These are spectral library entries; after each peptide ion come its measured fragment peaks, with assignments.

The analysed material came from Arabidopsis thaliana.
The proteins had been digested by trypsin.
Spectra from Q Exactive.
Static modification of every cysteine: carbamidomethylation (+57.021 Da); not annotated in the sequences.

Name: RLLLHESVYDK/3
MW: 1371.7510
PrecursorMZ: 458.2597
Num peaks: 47
120.082 17
129.103 100 y1-H2O
129.113 5 a1
130.087 37 y1-NH3
136.076 53 Y immonium
147.114 42 y1
157.098 17
157.135 6
159.114 7
171.150 7
175.120 17
185.166 8
187.145 11
197.129 5
199.109 4
199.145 4
201.125 5
215.140 6
226.119 8
226.156 5
242.152 18
244.167 43
262.140 15 y2
270.181 5
303.179 39
314.168 5
315.157 7
317.215 33 b5 2+
381.737 24 b6 2+
383.280 18 b3
416.248 32 b7-H2O 2+
418.209 5
425.203 17 y3
425.255 22 b7 2+
468.369 26 a4
496.363 62 b4
515.285 19
517.273 33
611.304 9 y5
617.334 7
628.307 8
632.912 5
633.418 9 b5
645.329 30
716.407 9
740.360 7 y6
758.417 22
Est. probability: 99%

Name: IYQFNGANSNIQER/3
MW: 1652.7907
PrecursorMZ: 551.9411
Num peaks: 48
120.082 21 F immonium
129.103 55
130.066 10
130.087 5
136.077 34 Y immonium
141.103 4
147.114 6
158.093 4 y1-NH3
159.078 4
168.113 3
169.098 3
175.120 24 y1
183.150 5
186.125 6
194.205 3
199.181 4
200.140 3
201.124 3
243.077 11
249.163 12 a2
250.121 5
260.106 3
272.174 6
278.115 4
285.194 6
304.163 3 y2
312.179 4
339.208 3
344.135 3
347.197 4
375.239 3
393.217 5
432.224 11 y3
442.281 4
469.321 4
522.305 4
544.319 23
545.303 11 y4
570.339 5
636.352 28
659.352 4 y5
746.384 10 y6
749.432 28
820.473 70
843.463 17
860.423 10 y7
919.543 26
976.563 100
Est. probability: 99%

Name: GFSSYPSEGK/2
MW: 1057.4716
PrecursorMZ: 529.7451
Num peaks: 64
120.082 84 F immonium
129.067 3
129.103 30 y1-H2O
130.087 8 y1-NH3
136.077 82 Y immonium
141.103 4
147.114 12 y1
167.082 3 internal-PS-H2O
169.098 5
169.134 4
175.120 19
177.103 99 a2
185.093 6 internal-PS
186.125 4 y2-H2O
187.072 4 internal-EG
197.129 3
203.123 5
204.135 18 y2
205.098 28 b2
215.140 5
226.156 3
235.146 48
238.120 20
262.141 9
263.141 24
270.109 3
274.122 9 b3-H2O
292.130 6 b3
296.126 9 internal-PSE-H2O
314.136 9 internal-PSE
315.132 5
315.168 8 y3-H2O
320.126 10
333.182 8 y3
343.140 5
371.157 7 internal-PSEG
373.173 4
381.199 4
382.202 6
389.169 5
419.143 4
420.212 11 y4
478.218 9
490.302 7
496.222 4
499.254 12 y5-H2O
512.253 4
517.265 100 y5
565.250 19
629.412 11
632.337 4
660.370 4
662.314 4 y6-H2O
680.329 22 y6
696.291 26
742.500 6
767.360 14 y7
768.373 5
795.359 32
797.395 4
854.394 34 y8
958.417 7
959.434 5
1099.593 7
Est. probability: 99%

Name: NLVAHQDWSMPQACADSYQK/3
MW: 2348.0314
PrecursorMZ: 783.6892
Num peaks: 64
120.082 8
129.103 28 y1-H2O
130.066 51
130.087 15 y1-NH3
136.077 26 Y immonium
147.114 24 y1
157.135 9
159.092 20 W immonium
175.120 10
185.129 8
198.125 19 internal-PQ-CO
200.141 30 a2
226.120 81 internal-PQ
228.136 17 b2
257.163 9 y2-H2O
258.146 16 y2-NH3
268.167 9
275.173 13 y2
286.177 8
297.158 26 internal-PQA
327.204 11 b3
337.163 8 internal-AHQ
347.104 8 internal-CAD
381.152 8 internal-HQD
438.237 13 y3
452.190 11 internal-AHQD
457.188 8 internal-PQAC
507.306 9 a5
516.271 8
525.269 37 y4
526.265 11
526.731 13 y9-H2O 2+
535.303 23 b5
551.262 10
575.749 22 y10-NH3 2+
584.262 88 y10 2+
638.273 8
640.299 23 y5
643.255 21 internal-PQACAD
663.365 23 b6
664.354 9
707.288 10
711.336 31 y6
778.392 31 b7
871.367 48 y7
904.433 36
922.437 9
936.470 12 a8
937.444 8
942.405 98 y8
964.472 27 b8
1016.463 9
1031.546 36
1033.494 70 b9-H2O
1051.497 47 b9
1053.454 29
1070.461 21 y9
1118.575 16
1132.484 12
1150.508 14
1154.533 10
1164.532 37 b10-H2O
1167.517 100 y10
1182.546 31 b10
Est. probability: 99%

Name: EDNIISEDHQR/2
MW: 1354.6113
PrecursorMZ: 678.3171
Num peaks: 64
120.082 4
129.103 48
130.087 7
133.044 6
136.076 8
147.114 13
175.120 19 y1
199.072 3
199.181 3
200.140 10 internal-NI-CO
227.068 12 b2-H2O
228.136 7 internal-NI
230.078 10 internal-DN
231.151 3
244.168 5
245.078 13 b2
276.173 3
289.133 3
301.116 9
303.179 7 y2
307.145 37
313.115 4
323.099 3
341.111 33 b3-H2O
347.159 3
359.121 47 b3
372.152 7
378.180 9
400.233 4
409.174 10
420.229 3
426.199 19
427.192 3
432.248 3
440.239 42 y3
444.212 16 a4
449.218 9
454.195 6 b4-H2O
472.207 13 b4
504.251 3
555.268 15 y4
614.313 3
615.310 9
659.373 3
660.303 7
661.257 3
669.818 7
670.311 3
684.309 10 y5
753.331 3 y6-H2O
754.321 7 y6-NH3
771.341 100 y6
808.349 3
866.414 7 y7-H2O
867.402 11 y7-NH3
884.426 96 y7
884.621 3
937.387 13
966.430 12
997.508 10 y8
1050.486 7
1081.447 10
1210.523 3
1228.534 16
Est. probability: 99%

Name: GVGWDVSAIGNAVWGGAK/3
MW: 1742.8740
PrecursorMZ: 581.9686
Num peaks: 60
120.082 100
129.103 63 a2
130.066 7
130.087 8 y1-NH3
131.412 6
135.070 6
136.077 85
143.119 7
147.114 39 y1
157.098 13 b2
157.135 31
159.093 32 W immonium
173.094 8
175.120 35
183.150 33
185.167 20
187.145 9
197.130 13
199.182 61
201.125 11 y2-NH3
204.137 8
207.114 12
210.150 11
211.146 12
213.161 11
215.141 8
221.129 8
227.177 34
228.136 13
233.167 11
242.151 13 internal-AIG
257.125 8
261.975 7
266.127 7
298.180 7
332.194 30 y4
337.223 7
353.184 22
355.237 21
356.195 8 internal-AIGN
359.137 25 internal-GWD
482.270 7
518.274 49 y5
555.278 7
614.300 7 b6
617.342 24 y6
646.370 26
683.314 27 b7-H2O
688.385 13 y7
708.428 13
802.428 8 y8
824.417 9
826.518 12
846.381 9
859.442 28 y9
864.398 11
897.554 9
935.328 24
936.319 8
937.497 11
Est. probability: 99%